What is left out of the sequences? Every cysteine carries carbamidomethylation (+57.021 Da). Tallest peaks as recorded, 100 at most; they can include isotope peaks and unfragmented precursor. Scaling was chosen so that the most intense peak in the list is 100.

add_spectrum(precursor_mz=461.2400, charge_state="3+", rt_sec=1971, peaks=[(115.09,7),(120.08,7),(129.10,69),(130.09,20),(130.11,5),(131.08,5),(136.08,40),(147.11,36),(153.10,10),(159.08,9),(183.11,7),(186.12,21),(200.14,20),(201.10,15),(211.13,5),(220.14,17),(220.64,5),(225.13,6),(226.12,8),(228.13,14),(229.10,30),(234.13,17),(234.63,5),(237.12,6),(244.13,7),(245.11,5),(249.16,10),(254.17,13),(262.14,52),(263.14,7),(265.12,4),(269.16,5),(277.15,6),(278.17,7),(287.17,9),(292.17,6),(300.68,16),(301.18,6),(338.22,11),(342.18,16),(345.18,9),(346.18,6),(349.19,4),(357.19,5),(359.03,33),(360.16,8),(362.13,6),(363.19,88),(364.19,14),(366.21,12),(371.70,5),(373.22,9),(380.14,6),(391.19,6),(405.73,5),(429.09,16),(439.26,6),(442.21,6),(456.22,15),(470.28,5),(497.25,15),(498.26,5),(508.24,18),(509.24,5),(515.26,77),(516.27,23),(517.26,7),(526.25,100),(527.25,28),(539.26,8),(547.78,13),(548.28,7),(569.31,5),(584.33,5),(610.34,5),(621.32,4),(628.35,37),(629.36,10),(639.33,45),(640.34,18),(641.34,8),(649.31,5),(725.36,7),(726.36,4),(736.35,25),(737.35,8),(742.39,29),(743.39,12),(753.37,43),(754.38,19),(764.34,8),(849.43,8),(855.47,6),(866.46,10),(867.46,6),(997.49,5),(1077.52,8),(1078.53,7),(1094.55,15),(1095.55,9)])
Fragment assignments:
* 526.25 = y4
* 363.19 = y3
* 515.26 = b5
* 129.10 = y1-H2O
* 262.14 = y2
* 639.33 = y5
* 753.37 = y6
* 136.08 = imm(Y)
* 628.35 = b6
* 147.11 = y1
* 229.10 = internal-PM
* 742.39 = b7
* 527.25 = y4 iso1
* 736.35 = y6-NH3
* 516.27 = b5 iso1
* 186.12 = internal-GK
* 200.14 = internal-IN-CO
* 130.09 = y1-NH3
* 754.38 = y6 iso1
* 640.34 = y5 iso1
* 508.24 = y4-H2O
* 342.18 = internal-PMI
* 201.10 = internal-PM-CO
* 1094.55 = y9
* 456.22 = internal-PMIN
* 497.25 = b5-H2O
* 228.13 = internal-IN
* 364.19 = y3 iso1
* 547.78 = y9++
* 366.21 = b4-H2O
* 743.39 = b7 iso1
* 249.16 = internal-LY-CO
* 866.46 = y7
* 345.18 = y3-H2O
* 287.17 = b3
* 159.08 = b2
* 1095.55 = y9 iso1
* 539.26 = y9-NH3++
* 737.35 = y6-NH3 iso1
* 1077.52 = y9-NH3
* 849.43 = y7-NH3
* 641.34 = y5 iso2
* 725.36 = b7-NH3
* 548.28 = y9++ iso1
* 244.13 = y2-H2O
* 263.14 = y2 iso1
* 1078.53 = y9-NH3 iso1
* 277.15 = internal-LY
* 362.13 = internal-YTD-H2O
* 391.19 = internal-NLY
* 237.12 = internal-YT-CO
* 867.46 = y7 iso1
* 855.47 = b8
* 380.14 = internal-YTD
* 610.34 = b6-H2O
* 509.24 = y4-H2O iso1
* 269.16 = b3-H2O
* 498.26 = b5-H2O iso1
* 569.31 = internal-PMINL
* 371.70 = b7++
* 131.08 = a2
* 245.11 = y2-NH3
* 357.19 = internal-KPM
* 470.28 = internal-KPMI
* 997.49 = y8
* 130.11 = y1-H2O iso1
* 265.12 = internal-YT
* 726.36 = b7-NH3 iso1
* 621.32 = y5-H2O
Best match: TGKPMINLYTDK at M+1, 0.90
Modified residues: none
Theoretical neutral mass: 1379.7119 Da
Intensity explained: 81%
Cleavages seen: 10 of 11
Organism: Homo sapiens
Residues whose order the peaks leave open: T1-G2

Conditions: Organism of origin: Homo sapiens. Protein cleavage by trypsin. Fragmentation method: HCD.